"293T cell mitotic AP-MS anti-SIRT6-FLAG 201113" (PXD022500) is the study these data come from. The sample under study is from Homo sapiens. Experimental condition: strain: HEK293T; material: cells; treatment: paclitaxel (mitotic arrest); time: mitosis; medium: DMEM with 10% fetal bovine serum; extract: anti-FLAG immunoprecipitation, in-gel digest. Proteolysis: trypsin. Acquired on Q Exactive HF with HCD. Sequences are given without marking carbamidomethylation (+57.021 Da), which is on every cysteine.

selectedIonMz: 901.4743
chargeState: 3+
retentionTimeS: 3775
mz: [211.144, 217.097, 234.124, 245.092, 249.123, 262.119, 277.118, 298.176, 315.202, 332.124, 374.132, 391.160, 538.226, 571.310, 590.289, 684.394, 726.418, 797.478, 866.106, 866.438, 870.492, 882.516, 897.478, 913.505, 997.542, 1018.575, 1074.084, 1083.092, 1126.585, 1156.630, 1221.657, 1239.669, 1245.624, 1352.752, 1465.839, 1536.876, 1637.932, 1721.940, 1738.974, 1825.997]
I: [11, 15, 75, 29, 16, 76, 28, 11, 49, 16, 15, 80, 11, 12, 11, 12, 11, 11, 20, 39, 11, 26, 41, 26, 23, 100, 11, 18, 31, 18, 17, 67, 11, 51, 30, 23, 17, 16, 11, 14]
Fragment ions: 315.20 y3, 726.42 y7, 882.52 y8, 997.54 y9, 1126.59 y10, 1239.67 y11, 1352.75 y12, 1465.84 y13, 1536.88 y14, 1637.93 y15, 1738.97 y16, 1826.00 y17, 913.51 y17^2, 1018.58 y19^2, 1083.09 y20^2, 1156.63 y21^2, 262.12 b2, 391.16 b3, 538.23 b4, 298.18 y3-17, 1221.66 y11-18, 1721.94 y16-17, 1074.08 y20-18^2, 245.09 b2-17, 374.13 b3-17, 234.12 a2, 211.14 internal PL, 249.12 internal FE-28, 277.12 internal FE, 571.31 internal PLSTTA
Leading candidate: NFEFEPLSTTALILEDRPSNLPAK
Match confidence: confident
Formula: C122H192N30O39 | Calculated mass: 2701.3963 Da | Error: +1.8 ppm | Explained intensity: 83% | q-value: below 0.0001 | From protein: TBC1 domain family member 12 (TBC1D12, O60347) | Residues: 386-409 | Protein's organism: Homo sapiens | Precursor neutral mass: 2701.401 Da